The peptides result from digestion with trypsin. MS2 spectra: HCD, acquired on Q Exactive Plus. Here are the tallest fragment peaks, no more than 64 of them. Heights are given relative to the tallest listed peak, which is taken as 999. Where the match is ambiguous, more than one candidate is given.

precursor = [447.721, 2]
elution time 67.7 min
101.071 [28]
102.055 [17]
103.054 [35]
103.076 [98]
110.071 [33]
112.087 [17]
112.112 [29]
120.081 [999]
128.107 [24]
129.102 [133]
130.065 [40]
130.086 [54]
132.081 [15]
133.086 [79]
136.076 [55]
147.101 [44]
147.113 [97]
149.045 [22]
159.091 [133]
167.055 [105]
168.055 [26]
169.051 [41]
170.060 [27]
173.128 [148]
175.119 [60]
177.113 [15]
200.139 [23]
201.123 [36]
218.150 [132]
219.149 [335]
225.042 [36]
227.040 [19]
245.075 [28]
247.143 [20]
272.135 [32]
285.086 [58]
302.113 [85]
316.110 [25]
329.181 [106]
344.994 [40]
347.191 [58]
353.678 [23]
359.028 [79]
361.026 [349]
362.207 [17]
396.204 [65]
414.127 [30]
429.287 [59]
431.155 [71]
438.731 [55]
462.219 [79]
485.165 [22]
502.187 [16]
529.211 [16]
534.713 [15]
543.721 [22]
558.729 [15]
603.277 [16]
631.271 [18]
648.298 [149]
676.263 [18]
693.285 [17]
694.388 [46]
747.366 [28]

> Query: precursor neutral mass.
Neutral mass: 893.427 Da; formula: (m/z − 1.00728) × 2.

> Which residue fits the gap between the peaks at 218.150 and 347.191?
Between the peaks lies a gap of 129.041, matching glutamate (E), for which the residue mass is 129.043.

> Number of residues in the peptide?
Residue count: 7.

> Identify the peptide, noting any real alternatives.
FVWDEAK
Posterior probability: 99%

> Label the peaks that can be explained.
F immonium 120.081 | a2 219.149 | y5 648.298 | y1-H2O 129.102 | W immonium 159.091 | y2 218.150 | y3-H2O 329.181 | y1 147.113 | WD internal 302.113 | y4 462.219 | WDE internal 431.155 | y3 347.191 | y1-NH3 130.086 | y2-NH3 201.123 | y6 747.366 | DE internal 245.075 | y2-H2O 200.139 | b2 247.143 | y5-NH3 631.271 | E immonium 102.055

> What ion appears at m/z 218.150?
The ion y2 gives the peak at m/z 218.150; it corresponds to the last 2 residues (AK), charge 1+.

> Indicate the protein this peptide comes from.
V-type proton ATPase subunit C (VHA-C, Q9SDS7), residues 105 to 111.

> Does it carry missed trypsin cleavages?
The peptide contains none.